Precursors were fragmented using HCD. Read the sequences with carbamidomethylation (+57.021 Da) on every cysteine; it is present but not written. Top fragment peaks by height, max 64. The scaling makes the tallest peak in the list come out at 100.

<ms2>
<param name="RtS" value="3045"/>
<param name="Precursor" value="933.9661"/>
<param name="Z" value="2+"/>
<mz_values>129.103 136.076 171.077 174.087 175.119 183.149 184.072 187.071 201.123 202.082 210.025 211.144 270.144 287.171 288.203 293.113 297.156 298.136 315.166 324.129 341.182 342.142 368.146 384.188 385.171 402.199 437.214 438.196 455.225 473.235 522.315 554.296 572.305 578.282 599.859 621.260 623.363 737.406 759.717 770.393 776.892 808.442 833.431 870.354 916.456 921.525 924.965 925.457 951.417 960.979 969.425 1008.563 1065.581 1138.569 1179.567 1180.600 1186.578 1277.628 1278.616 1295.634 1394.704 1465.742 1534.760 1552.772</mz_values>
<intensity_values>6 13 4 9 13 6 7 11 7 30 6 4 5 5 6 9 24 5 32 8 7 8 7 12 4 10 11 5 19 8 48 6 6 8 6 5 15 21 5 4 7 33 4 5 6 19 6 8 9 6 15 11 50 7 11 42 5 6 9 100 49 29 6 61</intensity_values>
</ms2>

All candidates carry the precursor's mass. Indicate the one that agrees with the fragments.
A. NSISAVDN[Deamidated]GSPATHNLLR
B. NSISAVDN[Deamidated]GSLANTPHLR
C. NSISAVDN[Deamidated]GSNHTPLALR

B. Matched b and y ions per candidate: 17 for A, 21 for B and 17 for C.

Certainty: 99%
Peak annotations: 175.119 is y(1), 288.203 is y(2), 522.315 is y(4), 623.363 is y(5), 737.406 is y(6), 808.442 is y(7), 921.525 is y(8), 1008.563 is y(9), 1065.581 is y(10), 1180.600 is y(11), 1295.634 is y(12), 1394.704 is y(13), 1465.742 is y(14), 1552.772 is y(15), 776.892 is y(15) 2+, 833.431 is y(16) 2+, 202.082 is b(2), 315.166 is b(3), 402.199 is b(4), 473.235 is b(5), 572.305 is b(6), 1277.628 is y(12)-H2O, 1278.616 is y(12)-NH3, 1534.760 is y(15)-H2O, 184.072 is b(2)-H2O, 297.156 is b(3)-H2O, 298.136 is b(3)-NH3, 384.188 is b(4)-H2O, 385.171 is b(4)-NH3, 455.225 is b(5)-H2O, 554.296 is b(6)-H2O, 174.087 is a(2), 287.171 is a(3), 924.965 is p-H2O 2+, 925.457 is p-NH3 2+, 201.123 is int(SI)